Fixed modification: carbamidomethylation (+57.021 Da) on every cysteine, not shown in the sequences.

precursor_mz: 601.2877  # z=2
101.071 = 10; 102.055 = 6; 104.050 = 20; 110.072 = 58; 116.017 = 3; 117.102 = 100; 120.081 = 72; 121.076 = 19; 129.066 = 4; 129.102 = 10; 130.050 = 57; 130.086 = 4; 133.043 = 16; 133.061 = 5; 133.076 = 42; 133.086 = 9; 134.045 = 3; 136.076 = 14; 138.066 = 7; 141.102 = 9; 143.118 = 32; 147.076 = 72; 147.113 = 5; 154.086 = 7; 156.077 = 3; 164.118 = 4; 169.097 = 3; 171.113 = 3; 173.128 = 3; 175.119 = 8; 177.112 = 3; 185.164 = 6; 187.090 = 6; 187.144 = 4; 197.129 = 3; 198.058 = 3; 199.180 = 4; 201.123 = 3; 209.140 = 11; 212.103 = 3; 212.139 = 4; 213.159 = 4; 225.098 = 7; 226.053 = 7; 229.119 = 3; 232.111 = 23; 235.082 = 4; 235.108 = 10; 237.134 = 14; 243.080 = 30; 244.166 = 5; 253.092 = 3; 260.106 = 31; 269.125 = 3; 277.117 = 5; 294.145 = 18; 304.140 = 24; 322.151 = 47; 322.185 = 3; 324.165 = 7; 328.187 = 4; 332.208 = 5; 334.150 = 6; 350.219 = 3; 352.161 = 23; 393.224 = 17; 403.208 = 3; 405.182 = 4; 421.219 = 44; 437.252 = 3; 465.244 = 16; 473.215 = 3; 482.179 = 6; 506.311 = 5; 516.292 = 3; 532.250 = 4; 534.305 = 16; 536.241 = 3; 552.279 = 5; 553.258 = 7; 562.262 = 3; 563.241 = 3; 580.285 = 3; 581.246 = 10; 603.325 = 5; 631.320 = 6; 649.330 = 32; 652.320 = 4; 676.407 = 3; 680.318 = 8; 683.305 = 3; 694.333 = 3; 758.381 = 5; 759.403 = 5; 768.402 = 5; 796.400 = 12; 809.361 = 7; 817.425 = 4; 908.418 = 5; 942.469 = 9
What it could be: {"VCPSHVLDFQ": "99%"}
PTMs: only the fixed ones
Elemental formula: C53H80N14O16S
Calculated mass: 1200.5597 Da
Precursor error: +0.9 ppm
Matched intensity: 50%
Bonds covered: 6 of 9
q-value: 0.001
Observed mass: 1200.561 Da
Order not fixed by the main ion series: V1-C2, P3-S4, L7-D8
Identified fragments:
147.08,y1
294.15,y2
758.38,y6
942.47,y8
260.11,b2
581.25,b5
680.32,b6
129.07,y1-H2O
130.05,y1-NH3
277.12,y2-NH3
563.24,b5-H2O
232.11,a2
553.26,a5
652.32,a6
304.14,internal-PSH-H2O
322.15,internal-PSH
324.17,internal-SHV
328.19,internal-VLD
350.22,internal-HVL
421.22,internal-PSHV
437.25,internal-SHVL
465.24,internal-HVLD
482.18,internal-CPSH
534.31,internal-PSHVL
649.33,internal-PSHVLD
101.07,Q immonium
110.07,H immonium
120.08,F immonium
133.04,C(cam) immonium

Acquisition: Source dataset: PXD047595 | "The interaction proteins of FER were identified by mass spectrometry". The sample was prepared from Arabidopsis thaliana. Conditions of this sample: genotype: FER-GFP transgenic; treatment: FER-GFP pull-down. For digestion, trypsin was used. MS instrument: Q Exactive Plus | fragmentation: HCD.